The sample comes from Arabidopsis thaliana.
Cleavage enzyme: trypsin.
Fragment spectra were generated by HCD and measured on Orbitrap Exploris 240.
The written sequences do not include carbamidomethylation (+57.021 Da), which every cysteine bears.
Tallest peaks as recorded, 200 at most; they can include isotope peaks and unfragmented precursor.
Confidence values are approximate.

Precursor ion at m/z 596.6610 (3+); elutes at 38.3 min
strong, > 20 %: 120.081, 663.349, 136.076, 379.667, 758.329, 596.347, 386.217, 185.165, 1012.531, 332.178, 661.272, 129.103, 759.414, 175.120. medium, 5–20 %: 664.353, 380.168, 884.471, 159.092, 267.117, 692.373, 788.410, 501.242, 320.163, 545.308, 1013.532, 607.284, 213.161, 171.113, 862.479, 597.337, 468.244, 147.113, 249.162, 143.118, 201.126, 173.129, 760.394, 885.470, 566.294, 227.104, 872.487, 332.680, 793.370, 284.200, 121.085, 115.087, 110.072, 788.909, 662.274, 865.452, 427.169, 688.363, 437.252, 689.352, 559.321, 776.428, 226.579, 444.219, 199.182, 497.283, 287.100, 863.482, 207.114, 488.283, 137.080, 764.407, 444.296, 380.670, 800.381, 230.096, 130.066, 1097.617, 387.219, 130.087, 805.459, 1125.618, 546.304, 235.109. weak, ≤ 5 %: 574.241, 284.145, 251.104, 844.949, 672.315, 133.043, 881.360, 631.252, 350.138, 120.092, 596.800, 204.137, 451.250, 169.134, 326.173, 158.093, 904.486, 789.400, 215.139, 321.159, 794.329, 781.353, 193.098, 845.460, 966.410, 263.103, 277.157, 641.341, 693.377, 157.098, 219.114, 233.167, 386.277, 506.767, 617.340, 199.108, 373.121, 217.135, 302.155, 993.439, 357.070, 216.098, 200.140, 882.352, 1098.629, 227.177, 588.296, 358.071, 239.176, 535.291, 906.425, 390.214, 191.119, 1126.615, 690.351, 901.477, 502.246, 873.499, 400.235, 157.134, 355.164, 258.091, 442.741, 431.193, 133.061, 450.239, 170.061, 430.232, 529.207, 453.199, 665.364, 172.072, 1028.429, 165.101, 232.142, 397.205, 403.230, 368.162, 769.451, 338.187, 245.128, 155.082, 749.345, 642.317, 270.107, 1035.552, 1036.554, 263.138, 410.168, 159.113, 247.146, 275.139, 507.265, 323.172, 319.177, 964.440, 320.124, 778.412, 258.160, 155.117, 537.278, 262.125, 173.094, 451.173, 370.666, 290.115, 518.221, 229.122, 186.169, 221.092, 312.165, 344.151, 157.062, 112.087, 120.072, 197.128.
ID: VLTRPMADQLPEVYR (confidence 0.99)
Mods: none | Formula: C79H130N22O23S | Monoisotopic mass: 1786.9400 Da | Mass error: +11.8 ppm | Bonds covered: 10 of 14 | Measured neutral mass: 1786.961 Da | Stretches of unproven order: T3-A7
Ions assigned:
| m/z | ion |
|---|---|
| 112.087 | imm(R-NH3) |
| 136.076 | imm(Y) |
| 137.080 | imm(Y) 13C |
| 158.093 | y1-NH3 |
| 175.120 | y1 |
| 185.165 | a2 |
| 186.169 | a2 13C |
| 213.161 | b2 |
| 275.139 | y4-NH3^2 |
| 321.159 | y2-NH3 |
| 323.172 | y5-H2O^2 |
| 326.173 | PEV internal |
| 332.178 | y5^2 |
| 332.680 | y5^2 13C |
| 338.187 | y2 |
| 437.252 | y3 |
| 442.741 | b8^2 |
| 468.244 | QLPE internal |
| 506.767 | b9^2 |
| 507.265 | b9^2 13C |
| 537.278 | y9-NH3^2 |
| 566.294 | y4 |
| 663.349 | y5 |
| 664.353 | y5 13C |
| 759.414 | y6-NH3 |
| 769.451 | b7 |
| 776.428 | y6 |
| 788.410 | y13^2 |
| 788.909 | y13^2 13C |
| 844.949 | y14^2 |
| 884.471 | b8 |
| 885.470 | b8 13C |
| 904.486 | y7 |
| 1012.531 | b9 |
| 1013.532 | b9 13C |
| 1097.617 | a10 |
| 1098.629 | a10 13C |
| 1125.618 | b10 |
| 1126.615 | b10 13C |